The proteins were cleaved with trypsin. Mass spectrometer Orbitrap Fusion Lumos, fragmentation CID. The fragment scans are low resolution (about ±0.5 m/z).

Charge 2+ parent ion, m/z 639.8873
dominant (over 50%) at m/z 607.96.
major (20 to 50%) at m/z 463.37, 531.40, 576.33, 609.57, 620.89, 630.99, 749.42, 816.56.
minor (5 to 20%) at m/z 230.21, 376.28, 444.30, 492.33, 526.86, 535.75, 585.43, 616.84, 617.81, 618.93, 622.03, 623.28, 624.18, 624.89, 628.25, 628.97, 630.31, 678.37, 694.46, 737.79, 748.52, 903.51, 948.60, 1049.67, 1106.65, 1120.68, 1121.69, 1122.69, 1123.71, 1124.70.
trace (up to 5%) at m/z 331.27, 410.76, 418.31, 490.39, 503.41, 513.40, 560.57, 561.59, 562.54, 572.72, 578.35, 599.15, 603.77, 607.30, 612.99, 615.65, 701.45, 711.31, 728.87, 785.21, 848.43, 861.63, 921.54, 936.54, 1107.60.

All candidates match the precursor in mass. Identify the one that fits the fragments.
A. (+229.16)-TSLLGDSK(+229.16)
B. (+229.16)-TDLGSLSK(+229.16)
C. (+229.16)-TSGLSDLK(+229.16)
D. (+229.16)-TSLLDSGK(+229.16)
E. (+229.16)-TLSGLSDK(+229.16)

It's A: (+229.16)-TSLLGDSK(+229.16). Matched b and y ion counts: 12 for A, 8 for B, 6 for C, 8 for D and 10 for E.

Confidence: 95%
Ion assignments: 463.37 y2; 816.56 b6; 630.99 precursor-H2O^2+; 531.40 b3; 748.52 y5; 376.28 y1; 948.60 y7; 903.51 b7; 418.31 b2; 861.63 y6; 578.35 y3; 503.41 a3; 331.27 b1; 513.40 b3-H2O; 701.45 b5